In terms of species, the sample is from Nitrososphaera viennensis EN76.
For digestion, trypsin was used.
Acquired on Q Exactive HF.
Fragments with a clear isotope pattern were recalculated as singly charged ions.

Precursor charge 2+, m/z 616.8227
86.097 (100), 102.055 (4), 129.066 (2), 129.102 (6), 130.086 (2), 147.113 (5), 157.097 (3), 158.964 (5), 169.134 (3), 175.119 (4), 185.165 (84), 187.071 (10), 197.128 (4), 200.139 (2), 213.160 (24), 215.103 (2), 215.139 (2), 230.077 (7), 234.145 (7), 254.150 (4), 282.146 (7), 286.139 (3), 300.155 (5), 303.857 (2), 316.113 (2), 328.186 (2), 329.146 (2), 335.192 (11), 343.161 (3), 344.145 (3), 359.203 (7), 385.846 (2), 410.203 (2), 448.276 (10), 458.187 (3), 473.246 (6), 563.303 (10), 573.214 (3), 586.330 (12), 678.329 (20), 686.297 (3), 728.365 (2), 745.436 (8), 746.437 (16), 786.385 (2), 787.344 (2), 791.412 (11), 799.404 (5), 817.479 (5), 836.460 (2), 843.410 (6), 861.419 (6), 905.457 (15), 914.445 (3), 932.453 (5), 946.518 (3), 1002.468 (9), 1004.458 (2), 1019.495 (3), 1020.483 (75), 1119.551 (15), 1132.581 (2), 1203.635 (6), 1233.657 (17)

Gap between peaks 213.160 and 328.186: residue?
Subtraction gives 115.026, which matches the residue mass of asparagine (N) with deamidation (115.027).

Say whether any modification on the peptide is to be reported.
Yes, the peptide bears deamidation on N3.

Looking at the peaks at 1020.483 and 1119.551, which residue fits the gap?
That is a gap of 99.068, so it matches valine (V) (residue mass 99.068).

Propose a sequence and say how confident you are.
IVN[Deamidated]NLDDLTSK
Reliability: 0.99

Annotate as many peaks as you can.
imm(L/I) at 86.097 | y1-H2O at 129.102 | y1-NH3 at 130.086 | y1 at 147.113 | a2 at 185.165 | internal LT-H2O at 197.128 | b2 at 213.160 | internal VN[Deamidated] at 215.103 | internal LT at 215.139 | internal N[Deamidated]N at 230.077 | y2 at 234.145 | b3 at 328.186 | internal VN[Deamidated]N at 329.146 | y3 at 335.192 | internal N[Deamidated]NL at 343.161 | internal LDD at 344.145 | y4 at 448.276 | internal N[Deamidated]NLD at 458.187 | y5 at 563.303 | y6 at 678.329 | y7 at 791.412 | y8 at 905.457 | y9-H2O at 1002.468 | y9 at 1020.483 | y10 at 1119.551